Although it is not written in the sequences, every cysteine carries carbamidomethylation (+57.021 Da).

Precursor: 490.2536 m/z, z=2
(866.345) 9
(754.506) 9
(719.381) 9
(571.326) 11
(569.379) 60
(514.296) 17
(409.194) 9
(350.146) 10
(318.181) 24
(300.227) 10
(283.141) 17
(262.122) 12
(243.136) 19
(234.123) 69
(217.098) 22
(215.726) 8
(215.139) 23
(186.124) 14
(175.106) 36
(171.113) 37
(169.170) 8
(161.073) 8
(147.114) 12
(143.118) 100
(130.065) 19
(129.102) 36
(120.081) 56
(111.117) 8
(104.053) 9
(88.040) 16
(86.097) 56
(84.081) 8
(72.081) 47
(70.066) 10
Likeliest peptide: NFFGPVGNK
Conf.: secure
Precursor mass error: +0.3 ppm; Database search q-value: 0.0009; Protein: Immunoglobulin A1 protease (iga, Q59947); Residues: 1563-1571; Precursor neutral mass: 978.493 Da; Order not fixed by the main ion series: N1-F2, G4-V6, G7-N8
Explained peaks:
| m/z | ion |
|---|---|
| 70.066 | immonium P |
| 72.081 | immonium V |
| 84.081 | immonium K-NH3 |
| 120.081 | immonium F |
| 129.102 | y1-H2O |
| 147.114 | y1 |
| 234.123 | a2 |
| 262.122 | b2 |
| 318.181 | y3 |
| 409.194 | b3 |
| 571.326 | y6 |

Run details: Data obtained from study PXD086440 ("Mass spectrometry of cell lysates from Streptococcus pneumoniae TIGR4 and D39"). Species listed for the study: Streptococcus pneumoniae TIGR4 and Streptococcus pneumoniae D39. Conditions of this sample: strain: D39; genotype: wild type; material: cell lysate; extract: size-exclusion fractions 4-5, >10 kDa, SDS-PAGE band. Cleaved with trypsin. Analysis was carried out on Q Exactive HF.